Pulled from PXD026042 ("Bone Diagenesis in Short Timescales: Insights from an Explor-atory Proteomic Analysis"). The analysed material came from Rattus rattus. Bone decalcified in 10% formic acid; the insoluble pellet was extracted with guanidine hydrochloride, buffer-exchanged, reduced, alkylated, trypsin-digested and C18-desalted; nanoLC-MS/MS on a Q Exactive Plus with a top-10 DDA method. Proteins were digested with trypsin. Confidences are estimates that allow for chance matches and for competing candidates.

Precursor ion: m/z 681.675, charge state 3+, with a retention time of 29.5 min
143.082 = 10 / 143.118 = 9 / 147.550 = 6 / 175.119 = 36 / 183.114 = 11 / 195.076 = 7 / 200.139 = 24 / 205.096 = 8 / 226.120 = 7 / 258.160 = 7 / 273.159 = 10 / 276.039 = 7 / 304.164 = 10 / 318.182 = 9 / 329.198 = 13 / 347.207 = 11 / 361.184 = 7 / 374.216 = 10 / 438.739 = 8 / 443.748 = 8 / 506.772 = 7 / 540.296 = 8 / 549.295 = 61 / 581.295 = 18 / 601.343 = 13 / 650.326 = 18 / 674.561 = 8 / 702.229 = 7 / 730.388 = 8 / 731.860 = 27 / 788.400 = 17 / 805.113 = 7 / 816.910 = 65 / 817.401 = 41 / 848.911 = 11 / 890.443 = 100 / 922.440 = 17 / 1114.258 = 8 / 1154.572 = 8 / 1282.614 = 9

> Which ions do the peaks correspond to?
y1 at 175.119 | y3 at 374.216 | y5 at 601.343 | y6 at 730.388 | y7^2+ at 443.748 | y9^2+ at 581.295 | y14^2+ at 848.911 | y15^2+ at 922.440 | b2 at 200.139 | b3 at 347.207 | y9-CH4SO^2+ at 549.295 | y14-CH4SO^2+ at 816.910 | y15-CH4SO^2+ at 890.443 | b2-NH3 at 183.114 | b3-H2O at 329.198 | FGL internal at 318.182

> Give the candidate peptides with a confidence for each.
* AKFGLYSDQM(+15.99)RENLAQR (almost certain)

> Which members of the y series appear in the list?
y1, y3, y5, y6, y7, y9, y14 and y15.